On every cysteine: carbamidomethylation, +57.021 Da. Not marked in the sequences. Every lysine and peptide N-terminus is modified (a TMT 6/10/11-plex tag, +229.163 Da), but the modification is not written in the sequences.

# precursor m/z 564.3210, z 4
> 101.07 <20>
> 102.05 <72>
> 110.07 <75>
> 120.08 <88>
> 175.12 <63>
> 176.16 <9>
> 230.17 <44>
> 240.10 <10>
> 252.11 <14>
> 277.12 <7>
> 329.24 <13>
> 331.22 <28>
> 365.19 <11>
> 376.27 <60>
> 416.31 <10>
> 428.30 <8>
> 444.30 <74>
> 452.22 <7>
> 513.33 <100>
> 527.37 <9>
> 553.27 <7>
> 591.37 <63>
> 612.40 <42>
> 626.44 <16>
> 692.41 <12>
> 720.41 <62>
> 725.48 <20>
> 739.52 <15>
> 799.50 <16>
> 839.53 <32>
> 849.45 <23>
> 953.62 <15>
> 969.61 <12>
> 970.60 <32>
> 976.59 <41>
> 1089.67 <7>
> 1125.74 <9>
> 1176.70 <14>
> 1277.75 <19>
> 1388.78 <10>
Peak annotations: y1+ 376.27 | y2+ 513.33 | y3+ 612.40 | y4+ 725.48 | y5+ 839.53 | y6+ 976.59 | y7+ 1089.67 | y8+ 1176.70 | y9+ 1277.75 | b1+ 331.22 | b2+ 444.30 | b3+ 591.37 | b4+ 720.41 | b5+ 849.45 | y10-NH3+ 1388.78 | a2+ 416.31 | a4+ 692.41 | int(HN) 252.11 | int(FE) 277.12 | int(LHN) 365.19 | int(SLHN) 452.22 | imm. Q 101.07 | imm. E 102.05 | imm. H 110.07 | imm. F 120.08 | tag ion 230.17
ID: TIFEEQTSLHNIVHK
Estimated confidence: firm, 99%
Other contenders: none found
Mods: only the fixed ones
Mass error: +1.1 ppm
Organism: Nematostella vectensis
Order taken from the database: none

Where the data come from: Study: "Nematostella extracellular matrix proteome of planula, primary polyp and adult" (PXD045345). Sample source (organism): Nematostella vectensis. Experimental condition: material: decellularized mesoglea (extracellular matrix). The sample was digested using trypsin. Instrument = Q Exactive.